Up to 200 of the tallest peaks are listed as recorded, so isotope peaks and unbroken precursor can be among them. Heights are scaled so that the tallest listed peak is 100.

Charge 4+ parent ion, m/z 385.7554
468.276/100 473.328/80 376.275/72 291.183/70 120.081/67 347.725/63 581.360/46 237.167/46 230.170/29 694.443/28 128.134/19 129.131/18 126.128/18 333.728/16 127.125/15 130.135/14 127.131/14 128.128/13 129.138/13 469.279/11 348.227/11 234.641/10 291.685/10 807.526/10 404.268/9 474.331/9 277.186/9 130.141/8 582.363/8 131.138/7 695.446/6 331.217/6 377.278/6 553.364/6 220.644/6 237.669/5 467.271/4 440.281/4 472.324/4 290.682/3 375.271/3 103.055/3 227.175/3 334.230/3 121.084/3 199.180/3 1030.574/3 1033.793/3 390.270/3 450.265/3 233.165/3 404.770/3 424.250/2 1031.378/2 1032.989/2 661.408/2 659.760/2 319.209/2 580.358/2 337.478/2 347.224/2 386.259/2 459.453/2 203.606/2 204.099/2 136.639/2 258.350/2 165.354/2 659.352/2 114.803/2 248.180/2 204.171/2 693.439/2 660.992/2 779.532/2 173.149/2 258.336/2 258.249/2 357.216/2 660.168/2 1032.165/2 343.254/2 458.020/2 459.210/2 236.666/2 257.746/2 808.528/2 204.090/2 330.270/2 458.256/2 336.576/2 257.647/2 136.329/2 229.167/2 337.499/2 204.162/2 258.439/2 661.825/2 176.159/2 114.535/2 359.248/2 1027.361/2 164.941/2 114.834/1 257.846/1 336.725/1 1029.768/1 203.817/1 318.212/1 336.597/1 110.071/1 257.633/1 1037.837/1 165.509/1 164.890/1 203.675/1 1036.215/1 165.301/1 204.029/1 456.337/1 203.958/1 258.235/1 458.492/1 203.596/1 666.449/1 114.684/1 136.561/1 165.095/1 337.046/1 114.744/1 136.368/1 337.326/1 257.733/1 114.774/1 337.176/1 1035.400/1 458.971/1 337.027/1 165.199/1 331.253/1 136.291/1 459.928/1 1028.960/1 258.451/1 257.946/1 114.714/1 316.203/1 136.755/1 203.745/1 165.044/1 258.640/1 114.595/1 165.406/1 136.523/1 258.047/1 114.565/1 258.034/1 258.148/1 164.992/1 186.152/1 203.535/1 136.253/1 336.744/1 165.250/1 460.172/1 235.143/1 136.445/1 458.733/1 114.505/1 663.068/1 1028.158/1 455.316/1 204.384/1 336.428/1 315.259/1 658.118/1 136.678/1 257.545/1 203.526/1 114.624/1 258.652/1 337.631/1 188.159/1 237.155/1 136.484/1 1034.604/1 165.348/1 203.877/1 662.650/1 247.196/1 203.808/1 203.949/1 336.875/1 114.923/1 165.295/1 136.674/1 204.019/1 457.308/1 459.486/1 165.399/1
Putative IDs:
* [TMT6plex]-THILLFLPK[TMT6plex] - very strong, 99%
Modified residues: a TMT 6/10/11-plex tag on the N-terminus and a TMT 6/10/11-plex tag on K9; Molecular formula: C70[13C]8H128N14[15N]2O15; Calculated monoisotopic mass: 1538.9954 Da; Error: -1.9 ppm; Matched intensity: 77%; Bonds covered: 7 of 8; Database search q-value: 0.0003; Source protein: Protein disulfide-isomerase (P4hb, P09103); Protein positions: 257-265; Organism: Mus musculus; Stretches of unproven order: F6-L7
Ions assigned: 376.275 y1 | 473.328 y2 | 237.167 y2++ | 331.217 b1 | 468.276 b2 | 234.641 b2++ | 581.360 b3 | 291.183 b3++ | 694.443 b4 | 347.725 b4++ | 807.526 b5 | 404.268 b5++ | 359.248 y1-NH3 | 455.316 y2-H2O | 450.265 b2-H2O | 440.281 a2 | 553.364 a3 | 666.449 a4 | 779.532 a5 | 199.180 int. IL-CO | 227.175 int. IL | 110.071 immonium H | 120.081 immonium F | 230.170 cleaved tag | 126.128 reporter ion | 127.125 reporter ion | 127.131 reporter ion | 128.128 reporter ion | 128.134 reporter ion | 129.131 reporter ion | 129.138 reporter ion | 130.135 reporter ion | 130.141 reporter ion | 131.138 reporter ion | 121.084 immonium F isotope | 235.143 b2++ isotope | 237.669 y2++ isotope | 291.685 b3++ isotope | 348.227 b4++ isotope | 377.278 y1 isotope | 404.770 b5++ isotope | 469.279 b2 isotope | 474.331 y2 isotope | 582.363 b3 isotope | 695.446 b4 isotope | 808.528 b5 isotope

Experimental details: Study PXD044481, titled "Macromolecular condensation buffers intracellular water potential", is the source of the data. Sampled organism(s): Mus musculus. Recorded for this sample: material: primary lung fibroblasts; tmt channels: control, hypoosmotic, hyperosmotic, low temperature, high temperature (duplicates) mixed in one run. The protein sample was treated with trypsin for digestion. Fragment spectra were generated by HCD and measured on Q Exactive.